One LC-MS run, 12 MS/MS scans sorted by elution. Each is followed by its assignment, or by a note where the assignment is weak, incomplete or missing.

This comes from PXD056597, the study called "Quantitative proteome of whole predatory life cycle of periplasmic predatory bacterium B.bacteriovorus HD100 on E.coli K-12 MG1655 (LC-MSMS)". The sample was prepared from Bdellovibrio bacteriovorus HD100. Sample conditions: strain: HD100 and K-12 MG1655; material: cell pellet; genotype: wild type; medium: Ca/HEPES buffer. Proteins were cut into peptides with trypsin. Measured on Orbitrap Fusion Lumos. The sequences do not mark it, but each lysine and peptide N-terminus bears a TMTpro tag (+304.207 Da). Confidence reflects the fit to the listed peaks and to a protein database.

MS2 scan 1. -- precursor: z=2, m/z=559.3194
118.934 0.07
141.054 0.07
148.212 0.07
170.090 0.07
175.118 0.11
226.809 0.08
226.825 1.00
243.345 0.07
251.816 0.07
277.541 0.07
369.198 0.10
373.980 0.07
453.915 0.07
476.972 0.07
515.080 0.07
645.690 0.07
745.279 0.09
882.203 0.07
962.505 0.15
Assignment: no confident match

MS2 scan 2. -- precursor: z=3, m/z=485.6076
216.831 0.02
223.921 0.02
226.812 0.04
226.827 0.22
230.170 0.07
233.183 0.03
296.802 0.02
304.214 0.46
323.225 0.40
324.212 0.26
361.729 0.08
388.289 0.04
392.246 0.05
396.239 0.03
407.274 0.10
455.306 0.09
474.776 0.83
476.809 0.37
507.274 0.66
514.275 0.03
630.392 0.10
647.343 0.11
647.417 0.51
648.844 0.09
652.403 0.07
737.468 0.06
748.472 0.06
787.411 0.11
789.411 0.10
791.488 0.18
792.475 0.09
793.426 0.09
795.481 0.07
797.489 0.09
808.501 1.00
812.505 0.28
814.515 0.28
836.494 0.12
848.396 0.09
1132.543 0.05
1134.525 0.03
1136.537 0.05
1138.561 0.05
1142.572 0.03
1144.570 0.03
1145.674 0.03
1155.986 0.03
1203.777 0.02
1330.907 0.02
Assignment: SDPEDKR
Match confidence: very low, 35%
Identified fragments: 474.78 = y5^2 | 507.27 = b2 | 304.21 = y2^2 | 848.40 = b5 | 361.73 = y3^2 | 392.25 = b1

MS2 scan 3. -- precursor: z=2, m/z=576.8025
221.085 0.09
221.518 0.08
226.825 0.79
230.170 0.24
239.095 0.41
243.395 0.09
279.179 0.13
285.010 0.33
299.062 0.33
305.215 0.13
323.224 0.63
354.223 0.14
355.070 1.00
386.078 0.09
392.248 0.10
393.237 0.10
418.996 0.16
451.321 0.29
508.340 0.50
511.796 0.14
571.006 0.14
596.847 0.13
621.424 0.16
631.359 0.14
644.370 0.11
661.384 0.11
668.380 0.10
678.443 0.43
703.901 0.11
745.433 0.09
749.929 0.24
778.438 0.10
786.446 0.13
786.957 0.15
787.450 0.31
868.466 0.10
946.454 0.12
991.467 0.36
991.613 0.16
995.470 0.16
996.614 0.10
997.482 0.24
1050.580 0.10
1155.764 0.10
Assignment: none found

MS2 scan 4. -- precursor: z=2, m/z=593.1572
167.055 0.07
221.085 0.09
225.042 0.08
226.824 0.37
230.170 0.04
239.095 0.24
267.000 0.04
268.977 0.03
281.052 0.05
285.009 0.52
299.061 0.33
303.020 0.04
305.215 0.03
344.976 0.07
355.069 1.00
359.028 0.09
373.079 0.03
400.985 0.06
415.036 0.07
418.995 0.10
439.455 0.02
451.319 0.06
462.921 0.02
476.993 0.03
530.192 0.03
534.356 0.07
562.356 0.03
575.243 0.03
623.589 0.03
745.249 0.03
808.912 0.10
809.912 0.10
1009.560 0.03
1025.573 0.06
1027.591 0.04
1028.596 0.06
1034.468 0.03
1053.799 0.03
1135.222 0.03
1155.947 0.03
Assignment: no reliable match

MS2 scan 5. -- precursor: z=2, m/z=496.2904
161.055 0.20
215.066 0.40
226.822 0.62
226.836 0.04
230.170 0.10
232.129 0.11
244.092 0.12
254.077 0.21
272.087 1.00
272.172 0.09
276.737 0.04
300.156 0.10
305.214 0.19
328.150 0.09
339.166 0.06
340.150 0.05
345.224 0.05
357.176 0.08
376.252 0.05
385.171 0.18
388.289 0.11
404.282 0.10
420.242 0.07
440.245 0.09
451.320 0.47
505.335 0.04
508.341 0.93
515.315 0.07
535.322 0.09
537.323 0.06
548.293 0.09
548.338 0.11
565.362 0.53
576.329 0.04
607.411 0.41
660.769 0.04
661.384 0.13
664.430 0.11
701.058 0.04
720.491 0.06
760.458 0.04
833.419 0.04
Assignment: no reliable match

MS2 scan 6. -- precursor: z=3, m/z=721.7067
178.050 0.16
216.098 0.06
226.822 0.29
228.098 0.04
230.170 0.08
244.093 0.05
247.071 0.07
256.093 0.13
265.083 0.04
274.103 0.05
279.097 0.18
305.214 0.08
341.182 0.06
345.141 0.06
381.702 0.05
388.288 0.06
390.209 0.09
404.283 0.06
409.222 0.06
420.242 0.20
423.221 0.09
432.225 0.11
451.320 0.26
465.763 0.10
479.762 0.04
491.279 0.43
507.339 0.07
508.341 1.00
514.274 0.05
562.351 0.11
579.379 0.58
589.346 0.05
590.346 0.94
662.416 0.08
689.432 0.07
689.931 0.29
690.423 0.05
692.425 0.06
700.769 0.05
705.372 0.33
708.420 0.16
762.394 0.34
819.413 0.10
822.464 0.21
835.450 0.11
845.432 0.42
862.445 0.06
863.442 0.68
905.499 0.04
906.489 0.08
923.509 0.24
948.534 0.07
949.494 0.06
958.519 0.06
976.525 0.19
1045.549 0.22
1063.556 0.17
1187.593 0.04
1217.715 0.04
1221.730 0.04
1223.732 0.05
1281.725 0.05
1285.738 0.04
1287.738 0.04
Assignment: QSEVDLSDDSFANK
Match confidence: low, 50%
Identified fragments: 863.44 = b5 | 845.43 = b5-H2O | 451.32 = y1 | 1045.55 = b7-H2O | 976.53 = b6 | 1063.56 = b7 | 835.45 = a5 | 305.21 = cleaved tag | 948.53 = a6 | 958.52 = b6-H2O | 1187.59 = y8

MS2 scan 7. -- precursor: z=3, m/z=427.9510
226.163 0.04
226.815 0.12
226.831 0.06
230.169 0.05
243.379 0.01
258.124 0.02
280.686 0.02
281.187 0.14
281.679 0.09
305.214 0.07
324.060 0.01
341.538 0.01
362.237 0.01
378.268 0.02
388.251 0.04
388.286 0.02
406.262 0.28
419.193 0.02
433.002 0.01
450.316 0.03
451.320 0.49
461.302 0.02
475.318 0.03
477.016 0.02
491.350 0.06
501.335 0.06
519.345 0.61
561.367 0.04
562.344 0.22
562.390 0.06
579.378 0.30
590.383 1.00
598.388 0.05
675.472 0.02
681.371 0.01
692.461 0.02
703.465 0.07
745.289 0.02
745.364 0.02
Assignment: unknown

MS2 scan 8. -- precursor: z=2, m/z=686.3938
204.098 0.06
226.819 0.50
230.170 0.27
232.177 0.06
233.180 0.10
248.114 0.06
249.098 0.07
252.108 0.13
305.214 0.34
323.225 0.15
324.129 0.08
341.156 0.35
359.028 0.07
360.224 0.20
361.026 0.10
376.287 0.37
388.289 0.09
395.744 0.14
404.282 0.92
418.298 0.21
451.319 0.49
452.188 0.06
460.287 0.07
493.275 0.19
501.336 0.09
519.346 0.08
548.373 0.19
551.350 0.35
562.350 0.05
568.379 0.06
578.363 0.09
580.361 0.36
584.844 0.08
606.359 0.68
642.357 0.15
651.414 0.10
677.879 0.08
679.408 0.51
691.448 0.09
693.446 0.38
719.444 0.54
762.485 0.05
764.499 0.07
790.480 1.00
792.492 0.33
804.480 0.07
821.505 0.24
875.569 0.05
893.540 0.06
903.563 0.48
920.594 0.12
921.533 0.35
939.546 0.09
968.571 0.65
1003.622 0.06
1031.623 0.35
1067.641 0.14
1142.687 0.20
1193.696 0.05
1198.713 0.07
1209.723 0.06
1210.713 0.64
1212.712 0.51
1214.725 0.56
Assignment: GMLIALQHNA
Match confidence: moderate, 75%
Identified fragments: 790.48 = b5 | 606.36 = b3 | 719.44 = b4 | 903.56 = b6 | 1031.62 = b7 | 341.16 = y3 | 305.21 = cleaved tag | 493.28 = b2 | 578.36 = a3 | 691.45 = a4 | 677.88 = parent-NH3^2 | 324.13 = y3-NH3 | 584.84 = b8^2 | 452.19 = y4-NH3 | 1003.62 = a7 | 204.10 = y2 | 762.49 = a5 | 875.57 = a6

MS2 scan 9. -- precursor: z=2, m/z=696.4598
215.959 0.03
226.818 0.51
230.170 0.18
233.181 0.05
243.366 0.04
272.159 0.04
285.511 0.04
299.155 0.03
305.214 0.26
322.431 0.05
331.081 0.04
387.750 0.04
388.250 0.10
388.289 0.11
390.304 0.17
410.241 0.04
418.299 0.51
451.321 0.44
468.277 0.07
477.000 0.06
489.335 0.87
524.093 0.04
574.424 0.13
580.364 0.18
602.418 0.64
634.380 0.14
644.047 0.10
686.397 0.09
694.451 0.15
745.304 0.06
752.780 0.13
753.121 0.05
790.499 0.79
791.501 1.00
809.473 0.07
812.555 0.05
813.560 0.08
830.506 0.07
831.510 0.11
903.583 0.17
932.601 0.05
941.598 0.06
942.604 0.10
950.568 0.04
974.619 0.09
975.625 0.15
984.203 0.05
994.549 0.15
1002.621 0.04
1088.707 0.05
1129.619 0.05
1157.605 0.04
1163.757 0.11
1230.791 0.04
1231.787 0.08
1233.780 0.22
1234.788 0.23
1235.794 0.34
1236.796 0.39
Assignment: LALPLEK
Match confidence: very low, 30%
Other contenders: LAIPLEK, very low, 30%
The I/L forms fit the peaks equally well.
Identified fragments (top candidate): 489.34 = b2 | 790.50 = y4 | 602.42 = b3 | 418.30 = b1 | 451.32 = y1 | 305.21 = cleaved tag | 580.36 = y2 | 390.30 = a1 | 903.58 = y5 | 574.42 = a3 | 974.62 = y6 | 941.60 = b6 | 812.56 = b5

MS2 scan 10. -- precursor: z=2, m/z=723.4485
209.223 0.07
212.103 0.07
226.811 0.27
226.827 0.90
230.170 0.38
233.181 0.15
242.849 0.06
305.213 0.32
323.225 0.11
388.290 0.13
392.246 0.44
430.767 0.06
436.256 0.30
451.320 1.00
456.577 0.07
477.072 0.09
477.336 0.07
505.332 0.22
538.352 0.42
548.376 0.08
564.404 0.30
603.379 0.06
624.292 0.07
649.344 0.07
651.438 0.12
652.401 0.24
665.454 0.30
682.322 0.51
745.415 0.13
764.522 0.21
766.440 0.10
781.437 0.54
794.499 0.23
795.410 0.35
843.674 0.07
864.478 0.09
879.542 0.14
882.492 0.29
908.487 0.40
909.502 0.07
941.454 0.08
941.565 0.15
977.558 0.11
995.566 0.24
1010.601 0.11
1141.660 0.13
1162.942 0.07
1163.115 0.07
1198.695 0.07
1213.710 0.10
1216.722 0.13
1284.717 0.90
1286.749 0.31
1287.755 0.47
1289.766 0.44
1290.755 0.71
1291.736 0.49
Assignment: SIFETLK
Match confidence: high, 85%
Other contenders: SLFETLK, very low, 5%
The I/L forms fit the peaks equally well.
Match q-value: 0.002
Identified fragments (top candidate): 451.32 = y1 | 781.44 = b4 | 392.25 = b1 | 305.21 = cleaved tag | 564.40 = y2 | 665.45 = y3 | 882.49 = b5 | 652.40 = b3 | 995.57 = b6 | 794.50 = y4 | 505.33 = b2 | 941.57 = y5 | 977.56 = b6-H2O | 864.48 = b5-H2O | 477.34 = a2
Probable second peptide in the scan: MMDLISK (2+), giving 538.35 = y2 | 651.44 = y3 | 682.32 = b3 | 764.52 = y4 | 795.41 = b4 | 908.49 = b5

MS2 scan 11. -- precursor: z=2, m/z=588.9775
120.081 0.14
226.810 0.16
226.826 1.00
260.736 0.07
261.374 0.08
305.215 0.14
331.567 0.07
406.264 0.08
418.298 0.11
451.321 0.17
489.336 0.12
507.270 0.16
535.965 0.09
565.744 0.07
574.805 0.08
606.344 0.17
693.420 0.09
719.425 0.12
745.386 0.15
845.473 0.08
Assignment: no peptide assigned

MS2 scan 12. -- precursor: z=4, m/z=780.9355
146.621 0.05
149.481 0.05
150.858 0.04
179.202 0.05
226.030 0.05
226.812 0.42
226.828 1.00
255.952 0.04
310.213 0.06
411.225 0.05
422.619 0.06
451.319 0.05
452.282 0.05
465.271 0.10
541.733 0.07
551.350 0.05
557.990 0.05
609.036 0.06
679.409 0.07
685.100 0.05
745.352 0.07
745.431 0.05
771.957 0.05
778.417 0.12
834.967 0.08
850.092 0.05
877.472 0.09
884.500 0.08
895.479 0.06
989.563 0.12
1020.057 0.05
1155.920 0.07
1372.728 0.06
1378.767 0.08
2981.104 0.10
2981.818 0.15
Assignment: FVQESFTPLVITENFTQLKDR
Match confidence: high, 90%
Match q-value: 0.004
Identified fragments: 989.56 = y14^2 | 778.42 = y10^2 | 877.47 = b5-H2O | 884.50 = y12^2 | 834.97 = y11^2 | 679.41 = b3 | 895.48 = b5 | 551.35 = b2 | 452.28 = b1